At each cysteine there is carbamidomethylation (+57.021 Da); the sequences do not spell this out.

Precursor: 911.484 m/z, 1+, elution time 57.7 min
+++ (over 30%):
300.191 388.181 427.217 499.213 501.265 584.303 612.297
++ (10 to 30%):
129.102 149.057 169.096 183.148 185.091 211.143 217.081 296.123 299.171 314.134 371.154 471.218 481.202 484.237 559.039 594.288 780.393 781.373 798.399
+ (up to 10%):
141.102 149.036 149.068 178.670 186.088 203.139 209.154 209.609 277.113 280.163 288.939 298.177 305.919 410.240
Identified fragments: 203.14 -> y2, 300.19 -> y3, 798.40 -> y8, 211.14 -> b2, 298.18 -> b3, 427.22 -> b4, 484.24 -> b5, 612.30 -> b6, 780.39 -> b8, 410.24 -> y4-H2O, 781.37 -> y8-NH3, 594.29 -> b6-H2O, 183.15 -> a2, 584.30 -> a6, 296.12 -> int PSE-H2O, 314.13 -> int PSE, 371.15 -> int PSEG, 499.21 -> int PSEGQ
Candidates:
1. LPSEGQPAL	confident, 99%
Theoretical neutral mass: 910.4760 Da | Explained intensity: 60% | Measured neutral mass: 910.477 Da | Residues whose order the peaks leave open: none

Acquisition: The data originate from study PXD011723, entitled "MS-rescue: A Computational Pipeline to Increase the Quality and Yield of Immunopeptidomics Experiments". The sample comes from Homo sapiens. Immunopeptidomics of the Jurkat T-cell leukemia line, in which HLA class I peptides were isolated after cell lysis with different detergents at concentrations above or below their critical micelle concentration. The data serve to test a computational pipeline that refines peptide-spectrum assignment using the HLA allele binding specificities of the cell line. No protease was used to prepare these peptides. Mass spectrometer used: Orbitrap Fusion Lumos.